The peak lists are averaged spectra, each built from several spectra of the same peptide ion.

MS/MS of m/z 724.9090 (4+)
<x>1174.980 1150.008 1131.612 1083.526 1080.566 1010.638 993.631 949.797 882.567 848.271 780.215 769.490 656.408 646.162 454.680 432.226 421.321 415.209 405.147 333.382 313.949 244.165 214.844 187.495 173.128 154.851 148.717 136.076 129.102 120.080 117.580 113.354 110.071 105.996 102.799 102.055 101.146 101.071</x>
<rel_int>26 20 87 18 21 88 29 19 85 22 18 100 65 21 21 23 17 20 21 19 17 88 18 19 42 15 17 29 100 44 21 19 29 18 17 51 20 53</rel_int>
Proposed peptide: RFQKIDITEPSIEETVQIINGLKPK
Match probability: 0.90
Modified residues: none
Calculated monoisotopic mass: 2895.6070 Da
Explained intensity: 58%
Protein match: ATP-dependent Clp protease ATP-binding subunit ClpA (clpA, P0ABH9)
Species: Escherichia coli
Order not fixed by the main ion series: R1-E9, P10-V16, N20-K23, P24-K25
Peak identities:
  129.102 y1-H2O
  769.490 y7
  244.165 y2
  1010.638 y9
  1131.612 b9
  882.567 y8
  656.408 y6
  101.071 immonium Q
  102.055 immonium E
  120.080 immonium F
  415.209 b3-NH3

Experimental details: The sample was prepared from Escherichia coli. Peptides were fragmented with HCD.